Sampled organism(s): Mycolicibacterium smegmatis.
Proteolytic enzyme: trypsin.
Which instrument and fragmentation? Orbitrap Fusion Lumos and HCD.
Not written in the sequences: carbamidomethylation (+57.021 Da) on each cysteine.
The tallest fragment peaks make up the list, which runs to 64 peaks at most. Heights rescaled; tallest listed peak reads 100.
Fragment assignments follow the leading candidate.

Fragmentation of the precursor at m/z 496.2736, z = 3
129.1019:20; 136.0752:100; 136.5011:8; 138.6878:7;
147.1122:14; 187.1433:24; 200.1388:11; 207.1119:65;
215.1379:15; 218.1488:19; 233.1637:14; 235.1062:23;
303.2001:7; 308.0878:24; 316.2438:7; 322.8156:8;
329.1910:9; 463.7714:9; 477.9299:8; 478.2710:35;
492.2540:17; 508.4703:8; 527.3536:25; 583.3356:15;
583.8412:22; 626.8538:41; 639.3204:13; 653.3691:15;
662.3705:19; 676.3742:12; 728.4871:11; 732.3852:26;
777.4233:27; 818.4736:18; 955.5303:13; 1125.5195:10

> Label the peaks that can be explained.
{"y_1 +K": 147.1122, "y_2 +A": 218.1488, "y_5 +PLV": 527.3536, "y_7 +YQ": 818.4736, "y_8 +H": 955.5303, "y_8++": 478.2710, "y_10++ +PL": 583.3356, "y_11++ +S": 626.8538, "y_12++ +A": 662.3705, "b_2 +YA": 235.1062, "y_1-H2O": 129.1019, "y_2-H2O": 200.1388, "y_12-H2O++": 653.3691, "a_2": 207.1119, "internal PLHYQ": 639.3204, "imm Y": 136.0752}

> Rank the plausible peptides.
YASPLHYQPLVAK (confidence 99%)

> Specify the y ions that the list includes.
y1, y2, y5, y7, y8, y10, y11 and y12.

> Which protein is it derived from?
AB hydrolase-1 domain-containing protein (MSMEG_0625, A0QQ49), residues 326 to 338.

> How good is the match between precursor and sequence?
Calculation gives m/z 496.2733, hence an error of +0.7 ppm.